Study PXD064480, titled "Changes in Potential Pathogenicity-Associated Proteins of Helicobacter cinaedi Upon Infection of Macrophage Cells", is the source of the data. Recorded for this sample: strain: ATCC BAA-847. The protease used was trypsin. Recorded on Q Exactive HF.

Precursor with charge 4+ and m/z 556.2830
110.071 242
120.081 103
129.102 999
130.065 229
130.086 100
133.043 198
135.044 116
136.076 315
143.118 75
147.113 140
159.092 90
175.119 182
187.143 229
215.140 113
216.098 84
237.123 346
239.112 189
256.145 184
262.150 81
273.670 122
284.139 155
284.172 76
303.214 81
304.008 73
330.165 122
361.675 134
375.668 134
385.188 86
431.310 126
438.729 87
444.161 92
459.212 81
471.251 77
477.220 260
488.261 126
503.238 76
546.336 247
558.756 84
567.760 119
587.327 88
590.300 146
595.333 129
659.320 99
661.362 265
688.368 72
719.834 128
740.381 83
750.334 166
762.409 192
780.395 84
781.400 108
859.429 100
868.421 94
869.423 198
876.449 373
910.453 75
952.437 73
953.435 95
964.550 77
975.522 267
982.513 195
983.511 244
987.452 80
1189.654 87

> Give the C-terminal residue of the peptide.
R, arginine.

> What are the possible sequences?
THTHIC[+57.0215]PWTIVNTN[+0.9840]DKKR - firm

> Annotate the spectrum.
* 175.119 = y(1)
* 303.214 = y(2)
* 431.310 = y(3)
* 546.336 = y(4)
* 273.670 = y(4)^2+
* 661.362 = y(5)
* 762.409 = y(6)
* 876.449 = y(7)
* 438.729 = y(7)^2+
* 975.522 = y(8)
* 488.261 = y(8)^2+
* 1189.654 = y(10)
* 595.333 = y(10)^2+
* 688.368 = y(11)^2+
* 239.112 = b(2)
* 477.220 = b(4)
* 590.300 = b(5)
* 750.334 = b(6)
* 375.668 = b(6)^2+
* 567.760 = b(9)^2+
* 859.429 = y(7)-NH3
* 983.511 = y(16)-H2O^2+
* 459.212 = b(4)-H2O
* 558.756 = b(9)-H2O^2+
* 187.143 = internal TI-CO
* 215.140 = internal TI
* 216.098 = internal NT
* 256.145 = internal PW-CO
* 284.139 = internal PW
* 385.188 = internal PWT
* 110.071 = immonium H
* 133.043 = immonium C(cam)
* 159.092 = immonium W